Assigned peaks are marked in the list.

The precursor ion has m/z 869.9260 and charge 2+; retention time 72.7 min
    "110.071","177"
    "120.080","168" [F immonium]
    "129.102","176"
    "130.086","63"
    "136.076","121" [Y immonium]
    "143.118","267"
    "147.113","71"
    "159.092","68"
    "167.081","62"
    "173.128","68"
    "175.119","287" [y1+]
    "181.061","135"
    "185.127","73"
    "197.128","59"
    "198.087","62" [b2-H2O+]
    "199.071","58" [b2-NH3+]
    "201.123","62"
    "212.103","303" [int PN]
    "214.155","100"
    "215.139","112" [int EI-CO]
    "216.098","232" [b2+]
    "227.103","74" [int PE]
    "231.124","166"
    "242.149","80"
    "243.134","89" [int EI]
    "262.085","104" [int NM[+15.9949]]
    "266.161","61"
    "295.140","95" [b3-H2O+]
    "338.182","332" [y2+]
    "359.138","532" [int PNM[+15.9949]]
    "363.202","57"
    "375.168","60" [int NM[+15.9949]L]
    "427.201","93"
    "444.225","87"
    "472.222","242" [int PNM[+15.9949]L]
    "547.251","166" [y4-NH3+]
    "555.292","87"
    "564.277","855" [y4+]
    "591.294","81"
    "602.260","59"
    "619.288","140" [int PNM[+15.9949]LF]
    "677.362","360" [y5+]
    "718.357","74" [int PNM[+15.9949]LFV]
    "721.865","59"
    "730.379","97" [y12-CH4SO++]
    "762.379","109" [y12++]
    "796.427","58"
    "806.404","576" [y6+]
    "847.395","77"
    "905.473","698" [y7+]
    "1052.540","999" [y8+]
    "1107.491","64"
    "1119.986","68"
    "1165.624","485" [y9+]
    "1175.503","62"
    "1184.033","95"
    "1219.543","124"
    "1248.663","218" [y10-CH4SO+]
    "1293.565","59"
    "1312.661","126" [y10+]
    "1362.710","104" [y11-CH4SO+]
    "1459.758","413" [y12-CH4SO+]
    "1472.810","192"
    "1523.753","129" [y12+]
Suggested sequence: SQPNM[+15.9949]LFVEIPEYR (high)
Precursor mass error: -1.2 ppm
Bonds covered: 10 of 13
Protein: Nuclear factor of activated T-cells, cytoplasmic 2 (NFATC2, Q13469)
Position in protein: 633-646
Protein's organism: Homo sapiens
Measured neutral mass: 1737.837 Da
Order not shown by the fragments: S1-Q2, P3-N4, P11-E12

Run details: The analysed material came from Homo sapiens. Experimental condition: clinical group: histologically normal; time: adult; material: B cells; extract: SDS-PAGE gel protein fractionation; method: gel fractionation, LTQ Orbitrap Elite; fraction: 05. Protease used: trypsin. Ion dissociation was performed by HCD.